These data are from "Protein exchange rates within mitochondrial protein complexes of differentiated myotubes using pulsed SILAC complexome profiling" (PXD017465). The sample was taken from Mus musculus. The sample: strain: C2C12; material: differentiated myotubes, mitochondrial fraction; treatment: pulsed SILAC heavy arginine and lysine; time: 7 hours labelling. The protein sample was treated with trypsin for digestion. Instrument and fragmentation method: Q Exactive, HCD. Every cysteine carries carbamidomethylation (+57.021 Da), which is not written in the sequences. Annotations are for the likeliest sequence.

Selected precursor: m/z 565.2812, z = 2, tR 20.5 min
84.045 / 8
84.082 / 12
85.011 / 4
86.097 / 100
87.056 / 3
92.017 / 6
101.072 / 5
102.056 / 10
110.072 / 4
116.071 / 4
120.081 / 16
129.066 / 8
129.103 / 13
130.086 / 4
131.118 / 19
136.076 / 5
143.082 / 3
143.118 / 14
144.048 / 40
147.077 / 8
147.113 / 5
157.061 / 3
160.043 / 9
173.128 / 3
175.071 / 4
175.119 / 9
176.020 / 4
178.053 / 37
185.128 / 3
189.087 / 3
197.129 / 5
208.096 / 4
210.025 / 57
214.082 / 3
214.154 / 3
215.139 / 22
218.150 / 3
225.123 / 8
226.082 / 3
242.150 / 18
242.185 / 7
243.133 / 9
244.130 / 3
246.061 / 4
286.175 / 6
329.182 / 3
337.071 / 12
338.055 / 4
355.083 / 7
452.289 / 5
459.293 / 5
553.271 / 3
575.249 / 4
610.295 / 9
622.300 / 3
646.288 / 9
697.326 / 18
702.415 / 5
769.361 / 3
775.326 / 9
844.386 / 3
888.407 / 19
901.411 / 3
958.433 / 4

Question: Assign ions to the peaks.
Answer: 185.128 [y1 +R[+10.0083]], 286.175 [y2 +T], 575.249 [y4 +CE], 646.288 [y5 +A], 775.326 [y6 +E], 888.407 [y7 +L], 242.150 [b2 +LQ], 844.386 [b7], 225.123 [b2-NH3], 697.326 [b6-H2O], 214.154 [a2], 84.045 [imm E-H2O], 86.097 [imm L/I], 101.072 [imm Q], 102.056 [imm E]

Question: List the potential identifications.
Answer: LQLEACETR[+10.0083] - high, 99%

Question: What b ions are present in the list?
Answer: b2 and b7.

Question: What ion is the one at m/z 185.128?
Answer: The signal at m/z 185.128 corresponds to y1, namely the last residue (R), charge 1+.